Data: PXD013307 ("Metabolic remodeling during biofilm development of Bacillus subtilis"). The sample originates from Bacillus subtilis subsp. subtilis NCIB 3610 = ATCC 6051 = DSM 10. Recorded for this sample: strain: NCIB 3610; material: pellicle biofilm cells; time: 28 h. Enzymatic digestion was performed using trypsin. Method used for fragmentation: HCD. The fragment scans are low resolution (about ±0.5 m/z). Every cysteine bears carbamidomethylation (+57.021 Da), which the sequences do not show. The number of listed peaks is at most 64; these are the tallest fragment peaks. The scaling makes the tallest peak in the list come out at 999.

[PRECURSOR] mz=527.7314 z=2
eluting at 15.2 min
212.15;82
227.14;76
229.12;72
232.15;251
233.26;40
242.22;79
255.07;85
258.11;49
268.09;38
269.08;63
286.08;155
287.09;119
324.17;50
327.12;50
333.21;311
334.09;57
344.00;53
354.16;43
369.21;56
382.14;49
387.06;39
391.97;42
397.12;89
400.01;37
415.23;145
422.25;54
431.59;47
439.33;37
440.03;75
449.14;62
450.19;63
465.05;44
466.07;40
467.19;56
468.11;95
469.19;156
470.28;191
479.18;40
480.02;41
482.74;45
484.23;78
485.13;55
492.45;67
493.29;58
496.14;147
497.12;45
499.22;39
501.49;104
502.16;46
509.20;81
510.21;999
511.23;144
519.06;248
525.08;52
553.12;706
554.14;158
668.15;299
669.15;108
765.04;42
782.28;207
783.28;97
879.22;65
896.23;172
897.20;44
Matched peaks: [(232.15, "y2 +GR"), (333.21, "y3 +T"), (496.14, "y4 +Y"), (553.12, "y5 +G"), (668.15, "y6 +D"), (782.28, "y7 +N"), (896.23, "y8 +N"), (387.06, "b4"), (502.16, "b5 +D"), (479.18, "y4-17"), (879.22, "y8-17"), (255.07, "b3-18"), (484.23, "b5-18"), (497.12, "y4 isotope"), (554.14, "y5 isotope"), (669.15, "y6 isotope"), (783.28, "y7 isotope"), (897.20, "y8 isotope")]
Interpretation: GTNNDGYTGR, 99%
Chemical formula: C41H63N15O18
Bonds covered: 7 of 9
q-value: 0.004
Precursor neutral mass: 1053.448 Da
Peptide ends: one end was not made by the enzyme
Order taken from the database: G1-T2, G9-R10